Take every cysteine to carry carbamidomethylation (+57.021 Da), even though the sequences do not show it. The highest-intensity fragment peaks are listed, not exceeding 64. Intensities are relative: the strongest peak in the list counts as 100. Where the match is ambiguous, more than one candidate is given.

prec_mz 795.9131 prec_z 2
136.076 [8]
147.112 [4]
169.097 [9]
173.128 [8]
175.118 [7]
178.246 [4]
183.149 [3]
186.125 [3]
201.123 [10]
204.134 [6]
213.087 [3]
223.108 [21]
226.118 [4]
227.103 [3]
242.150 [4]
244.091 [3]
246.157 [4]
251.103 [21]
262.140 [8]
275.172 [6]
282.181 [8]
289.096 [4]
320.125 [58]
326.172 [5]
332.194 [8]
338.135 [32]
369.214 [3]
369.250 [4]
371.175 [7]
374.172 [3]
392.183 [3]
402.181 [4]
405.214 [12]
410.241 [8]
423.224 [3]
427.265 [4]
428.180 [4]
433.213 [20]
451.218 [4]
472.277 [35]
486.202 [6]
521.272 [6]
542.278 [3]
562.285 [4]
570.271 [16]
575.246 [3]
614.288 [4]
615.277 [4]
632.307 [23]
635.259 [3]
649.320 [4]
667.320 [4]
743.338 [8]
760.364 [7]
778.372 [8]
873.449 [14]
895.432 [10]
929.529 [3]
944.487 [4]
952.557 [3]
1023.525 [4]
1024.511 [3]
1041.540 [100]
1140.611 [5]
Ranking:
1. SYSLVPALQCPIDK (0.99)
Mods: only the fixed ones
Theoretical neutral mass: 1589.8123 Da
Matched intensity: 76%
From protein: phosphoglucomutase (alpha-D-glucose-1,6-bisphosphate-dependent) (g.40276, A0A1B6GLN0)
Neutral mass: 1589.812 Da
Residues the ladder does not order: S1-Y2, P11-I12
Assigned peaks:
- immonium Y, 136.076
- y1, 147.112
- internal PA, 169.097
- internal SL-28, 173.128
- internal SL, 201.123
- a2, 223.108
- internal LQ, 242.150
- b2, 251.103
- y2, 262.140
- internal PAL, 282.181
- internal QC, 289.096
- b3-18, 320.125
- internal PID, 326.172
- b3, 338.135
- internal CPI, 371.175
- internal LQC, 402.181
- internal PALQ, 410.241
- a4, 423.224
- b4, 451.218
- y4, 472.277
- internal CPID, 486.202
- y9(2+), 521.272
- internal PALQC, 570.271
- y5-17, 615.277
- y5, 632.307
- internal PALQCP, 667.320
- y6-17, 743.338
- y6, 760.364
- y7, 873.449
- y8, 944.487
- y9-18, 1023.525
- y9-17, 1024.511
- y9, 1041.540
- y10, 1140.611

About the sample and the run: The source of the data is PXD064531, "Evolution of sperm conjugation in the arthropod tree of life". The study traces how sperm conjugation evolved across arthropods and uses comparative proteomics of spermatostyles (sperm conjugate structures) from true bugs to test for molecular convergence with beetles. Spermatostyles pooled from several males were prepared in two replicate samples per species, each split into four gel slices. Sample conditions: organism: Cuerna striata; material: spermatostyles (pooled from several males); extract: SDS-PAGE gel slice, in-gel tryptic digest; fraction: gel slice 2. Peptides were generated by digestion with trypsin. Instrument for these spectra: Orbitrap Fusion Lumos.